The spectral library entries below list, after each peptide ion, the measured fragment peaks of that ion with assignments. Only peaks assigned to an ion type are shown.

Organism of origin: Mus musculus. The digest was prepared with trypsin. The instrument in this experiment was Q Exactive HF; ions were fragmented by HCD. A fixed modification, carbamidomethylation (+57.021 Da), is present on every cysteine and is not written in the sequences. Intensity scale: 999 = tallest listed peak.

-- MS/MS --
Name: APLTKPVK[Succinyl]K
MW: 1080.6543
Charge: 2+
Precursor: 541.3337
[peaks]
129.102[999] <y(1)-H2O>
130.086[547] <y(1)-NH3>
141.102[733] <a(2)>
147.112[697] <y(1)>
169.097[524] <b(2)>
375.224[276] <y(2)>
505.814[344] <y(8)^2>
571.343[620] <y(4)>
800.482[353] <y(6)>
ID confidence: 99%